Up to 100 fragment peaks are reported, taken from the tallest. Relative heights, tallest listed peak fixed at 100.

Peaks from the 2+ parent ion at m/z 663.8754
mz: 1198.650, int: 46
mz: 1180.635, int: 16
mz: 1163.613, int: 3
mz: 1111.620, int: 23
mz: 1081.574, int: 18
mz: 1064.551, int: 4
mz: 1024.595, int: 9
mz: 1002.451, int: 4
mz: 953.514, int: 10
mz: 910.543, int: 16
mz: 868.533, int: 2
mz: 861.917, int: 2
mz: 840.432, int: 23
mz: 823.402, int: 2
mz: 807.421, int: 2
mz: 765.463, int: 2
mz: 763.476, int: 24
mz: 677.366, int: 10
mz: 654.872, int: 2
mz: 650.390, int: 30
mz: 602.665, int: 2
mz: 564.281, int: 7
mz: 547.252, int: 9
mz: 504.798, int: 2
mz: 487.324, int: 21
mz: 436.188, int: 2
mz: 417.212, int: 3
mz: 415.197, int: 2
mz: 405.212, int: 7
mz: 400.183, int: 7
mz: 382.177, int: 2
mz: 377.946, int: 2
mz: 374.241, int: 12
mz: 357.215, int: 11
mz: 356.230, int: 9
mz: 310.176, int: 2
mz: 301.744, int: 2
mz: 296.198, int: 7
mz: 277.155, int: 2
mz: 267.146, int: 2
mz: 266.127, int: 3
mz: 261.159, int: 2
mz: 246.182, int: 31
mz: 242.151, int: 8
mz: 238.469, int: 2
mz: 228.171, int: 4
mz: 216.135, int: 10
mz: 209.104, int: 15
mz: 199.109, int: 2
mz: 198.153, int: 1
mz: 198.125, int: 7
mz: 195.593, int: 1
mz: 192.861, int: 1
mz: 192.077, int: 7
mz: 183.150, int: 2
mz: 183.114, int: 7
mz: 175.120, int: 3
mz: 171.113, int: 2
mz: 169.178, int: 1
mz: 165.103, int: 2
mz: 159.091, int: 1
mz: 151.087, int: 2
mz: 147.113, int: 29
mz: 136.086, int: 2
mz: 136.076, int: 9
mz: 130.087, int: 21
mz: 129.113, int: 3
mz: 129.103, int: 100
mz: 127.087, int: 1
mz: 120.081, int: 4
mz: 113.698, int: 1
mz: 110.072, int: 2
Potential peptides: {"KSSNFLYLQVK": 0.99}
Elemental formula: C62H99N15O17; Precursor error: +1.4 ppm; Intensity explained: 85%; Backbone bonds with an ion: 10 of 10; Taxon: Homo sapiens; Observed mass: 1325.736 Da; Stretches of unproven order: none
Fragment ions: 120.08: imm F, 129.10: y1-H2O, 130.09: y1-NH3, 136.08: imm Y, 147.11: y1, 198.13: b2-H2O, 199.11: b2-NH3, 216.14: b2, 228.17: y2-H2O, 242.15: internal LQ, 246.18: y2, 261.16: internal FL, 277.16: internal LY, 356.23: y3-H2O, 357.22: y3-NH3, 374.24: y3, 400.18: b4-NH3, 405.21: internal YLQ, 417.21: b4, 436.19: internal SSNF, 487.32: y4, 547.25: b5-NH3, 564.28: b5, 650.39: y5, 654.87: prec-H2O++, 677.37: b6, 763.48: y6, 823.40: b7-NH3, 840.43: b7, 910.54: y7, 953.51: b8, 1024.60: y8, 1064.55: b9-NH3, 1081.57: b9, 1111.62: y9, 1163.61: b10-NH3, 1180.64: b10, 1198.65: y10

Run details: The sample was prepared from Homo sapiens. Precursor fragmentation: HCD.